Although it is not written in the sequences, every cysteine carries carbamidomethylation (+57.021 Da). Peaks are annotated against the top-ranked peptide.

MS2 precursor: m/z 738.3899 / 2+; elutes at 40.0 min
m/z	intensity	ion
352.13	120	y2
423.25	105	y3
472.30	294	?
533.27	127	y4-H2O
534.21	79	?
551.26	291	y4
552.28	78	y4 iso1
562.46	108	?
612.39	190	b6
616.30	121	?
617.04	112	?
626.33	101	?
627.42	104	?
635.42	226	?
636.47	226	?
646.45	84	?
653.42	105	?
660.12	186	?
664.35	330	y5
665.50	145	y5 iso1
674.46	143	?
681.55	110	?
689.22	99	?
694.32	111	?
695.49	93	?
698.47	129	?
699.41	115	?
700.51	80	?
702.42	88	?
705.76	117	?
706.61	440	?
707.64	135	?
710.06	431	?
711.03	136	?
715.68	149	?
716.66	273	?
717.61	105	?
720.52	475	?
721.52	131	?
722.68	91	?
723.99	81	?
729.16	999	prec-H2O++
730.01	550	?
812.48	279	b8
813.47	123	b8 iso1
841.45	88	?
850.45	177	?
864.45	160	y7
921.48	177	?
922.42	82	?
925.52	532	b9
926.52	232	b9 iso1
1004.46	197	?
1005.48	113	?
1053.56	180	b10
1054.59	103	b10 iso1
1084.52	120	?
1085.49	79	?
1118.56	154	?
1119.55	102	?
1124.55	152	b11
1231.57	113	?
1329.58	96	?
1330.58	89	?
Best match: VQNKAASLIQAM[+15.9949]W
Probability: 99%
Other possibilities: none found
Modified residues: oxidation on M12
Mass error: +3.4 ppm
Explained intensity: 36%
Cleavages seen: 5 of 12
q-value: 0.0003
Observed mass: 1474.765 Da
Cleavage: one end was not made by the enzyme
Residues whose order the peaks leave open: V1-A6, S7-L8, M12-W13

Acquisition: The sample: run type: standard; material: synthetic tryptic peptide pool. The instrument was Orbitrap Fusion ETD, and the fragmentation method was CID. Fragment tolerance: 0.5 m/z. No biological sample was used; the peptides were synthesised.